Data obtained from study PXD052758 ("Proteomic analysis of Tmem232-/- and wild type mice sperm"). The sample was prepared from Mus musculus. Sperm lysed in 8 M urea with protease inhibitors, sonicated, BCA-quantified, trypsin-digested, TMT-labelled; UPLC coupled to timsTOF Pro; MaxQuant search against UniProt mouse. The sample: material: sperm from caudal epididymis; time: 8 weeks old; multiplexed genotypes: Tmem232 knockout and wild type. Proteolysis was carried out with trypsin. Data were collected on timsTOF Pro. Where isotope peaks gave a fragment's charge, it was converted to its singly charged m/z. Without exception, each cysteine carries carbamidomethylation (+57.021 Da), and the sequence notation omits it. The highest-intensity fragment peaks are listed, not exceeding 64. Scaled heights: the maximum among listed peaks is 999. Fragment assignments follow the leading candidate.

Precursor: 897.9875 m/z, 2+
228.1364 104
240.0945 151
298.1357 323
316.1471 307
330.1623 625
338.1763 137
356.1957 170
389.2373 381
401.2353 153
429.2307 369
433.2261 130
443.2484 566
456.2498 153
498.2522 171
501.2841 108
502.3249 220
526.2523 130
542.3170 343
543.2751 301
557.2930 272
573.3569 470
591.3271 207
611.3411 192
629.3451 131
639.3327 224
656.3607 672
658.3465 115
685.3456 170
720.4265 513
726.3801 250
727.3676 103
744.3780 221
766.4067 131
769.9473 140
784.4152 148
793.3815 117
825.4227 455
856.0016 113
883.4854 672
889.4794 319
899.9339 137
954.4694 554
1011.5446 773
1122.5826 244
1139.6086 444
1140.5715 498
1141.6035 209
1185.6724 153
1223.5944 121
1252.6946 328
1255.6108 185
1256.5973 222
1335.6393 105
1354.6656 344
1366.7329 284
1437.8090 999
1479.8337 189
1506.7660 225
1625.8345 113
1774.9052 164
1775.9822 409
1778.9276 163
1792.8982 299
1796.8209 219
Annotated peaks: 389.2373 [y3], 502.3249 [y4], 573.3569 [y5], 720.4265 [y6], 883.4854 [y7], 1011.5446 [y8], 1139.6086 [y9], 1252.6946 [y10], 1366.7329 [y11], 1479.8337 [y12], 316.1471 [b3], 429.2307 [b4], 543.2751 [b5], 656.3607 [b6], 784.4152 [b7], 1122.5826 [y9-NH3], 298.1357 [b3-H2O], 526.2523 [b5-NH3], 639.3327 [b6-NH3], 766.4067 [b7-H2O], 401.2353 [a4], 889.4794 [precursor-NH3^2], 330.1623 [internal TDI]
ID: VTDINLQQYFAIIEK
Probability: 99%
PTMs: none
Formula: C83H131N19O25
Precursor error: +2.3 ppm
Intensity explained: 46%
Cleavages seen: 10 of 14
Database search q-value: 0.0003
From protein: Coiled-coil domain-containing protein 63 (Ccdc63, Q8CDV6)
Measured neutral mass: 1793.960 Da